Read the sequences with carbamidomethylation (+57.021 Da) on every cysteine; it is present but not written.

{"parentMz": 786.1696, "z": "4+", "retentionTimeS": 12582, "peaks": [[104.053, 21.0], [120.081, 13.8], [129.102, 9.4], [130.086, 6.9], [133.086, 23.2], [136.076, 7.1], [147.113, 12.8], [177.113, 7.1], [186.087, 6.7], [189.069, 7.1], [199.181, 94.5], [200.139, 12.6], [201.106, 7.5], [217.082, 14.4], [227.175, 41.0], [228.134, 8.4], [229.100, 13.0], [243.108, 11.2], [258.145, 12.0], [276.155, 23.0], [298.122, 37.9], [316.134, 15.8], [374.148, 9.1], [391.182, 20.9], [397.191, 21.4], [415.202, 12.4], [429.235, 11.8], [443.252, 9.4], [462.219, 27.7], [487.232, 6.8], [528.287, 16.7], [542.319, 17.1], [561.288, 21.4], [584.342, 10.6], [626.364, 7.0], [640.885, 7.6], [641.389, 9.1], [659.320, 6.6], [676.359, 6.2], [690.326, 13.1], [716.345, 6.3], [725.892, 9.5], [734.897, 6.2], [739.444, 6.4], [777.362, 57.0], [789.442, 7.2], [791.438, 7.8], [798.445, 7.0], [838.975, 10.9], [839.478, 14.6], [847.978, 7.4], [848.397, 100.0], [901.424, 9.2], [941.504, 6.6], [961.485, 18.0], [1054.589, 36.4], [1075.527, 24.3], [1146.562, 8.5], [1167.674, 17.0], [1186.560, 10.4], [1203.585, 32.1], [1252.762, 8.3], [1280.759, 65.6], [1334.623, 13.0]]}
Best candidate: LISEVIGERLGIPMSVLMGANIASEVADEK (very high, 99%)
Formula: C136H233N35O45S2
Monoisotopic mass: 3140.6461 Da
Mass error: +1.0 ppm
Backbone bonds with an ion: 20 of 29
Protein match: Glycerol-3-phosphate dehydrogenase [NAD(+)], cytoplasmic (GPD1, P21695)
Taxon: Homo sapiens
Observed mass: 3140.649 Da
Labelled peaks: 147.113 y1, 276.155 y2, 391.182 y3, 462.219 y4, 561.288 y5, 690.326 y6, 777.362 y7, 848.397 y8, 961.485 y9, 1075.527 y10, 1146.562 y11, 1203.585 y12, 1334.623 y13, 227.175 b2, 443.252 b4, 542.319 b5, 1167.674 b11, 584.342 b11++, 1280.759 b12, 640.885 b12++, 798.445 b15++, 847.978 b16++, 129.102 y1-H2O, 130.086 y1-NH3, 258.145 y2-H2O, 1186.560 y12-NH3, 789.442 b15-H2O++, 838.975 b16-H2O++, 199.181 a2, 1252.762 a12, 186.087 int(AN), 189.069 int(MG), 200.139 int(NI-CO), 201.106 int(PM-CO), 217.082 int(SE), 228.134 int(NI), 229.100 int(PM), 243.108 int(GAN), 298.122 int(PMS-H2O), 316.134 int(PMS), 374.148 int(MGAN), 415.202 int(PMSV), 429.235 int(ISEV), 528.287 int(PMSVL), 104.053 M immonium, 641.389 b12++ isotope, 839.478 b16-H2O++ isotope

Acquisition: Species sampled: Homo sapiens. Protease used: trypsin. Fragmentation | HCD.